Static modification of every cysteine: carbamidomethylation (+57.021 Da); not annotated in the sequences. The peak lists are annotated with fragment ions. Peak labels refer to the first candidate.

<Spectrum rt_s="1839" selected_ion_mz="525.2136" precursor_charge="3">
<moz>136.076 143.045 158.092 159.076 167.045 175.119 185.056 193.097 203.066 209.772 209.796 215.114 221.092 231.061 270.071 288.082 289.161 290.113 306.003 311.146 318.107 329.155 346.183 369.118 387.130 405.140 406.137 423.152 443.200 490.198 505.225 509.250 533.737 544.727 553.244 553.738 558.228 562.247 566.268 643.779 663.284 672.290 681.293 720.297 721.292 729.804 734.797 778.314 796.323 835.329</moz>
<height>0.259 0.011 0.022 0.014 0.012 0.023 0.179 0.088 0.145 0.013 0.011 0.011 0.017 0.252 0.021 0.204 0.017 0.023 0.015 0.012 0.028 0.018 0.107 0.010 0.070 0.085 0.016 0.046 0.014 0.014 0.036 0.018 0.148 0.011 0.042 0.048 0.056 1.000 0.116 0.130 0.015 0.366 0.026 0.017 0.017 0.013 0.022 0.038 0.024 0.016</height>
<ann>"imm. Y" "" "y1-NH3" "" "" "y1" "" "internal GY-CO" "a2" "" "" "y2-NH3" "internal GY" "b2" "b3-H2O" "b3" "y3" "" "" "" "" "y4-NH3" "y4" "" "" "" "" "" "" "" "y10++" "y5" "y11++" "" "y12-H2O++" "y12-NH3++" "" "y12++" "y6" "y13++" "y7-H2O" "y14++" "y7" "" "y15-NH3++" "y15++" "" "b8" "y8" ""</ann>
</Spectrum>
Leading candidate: DDGYGGGRDDGYGGGR [0.99]
PTMs: none | Formula: C62H88N22O27 | Precursor mass error: +0.0 ppm | Share of listed intensity explained: 82% | Bond coverage: 13 of 15 | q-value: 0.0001 | Residues whose order the peaks leave open: G7-R8

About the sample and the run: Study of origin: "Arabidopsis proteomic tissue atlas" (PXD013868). Species sampled: Arabidopsis thaliana. The sample: strain: Columbia-0; genotype: wild type. The protein sample was treated with trypsin for digestion. The instrument in this experiment was Q Exactive HF; ions were fragmented by HCD.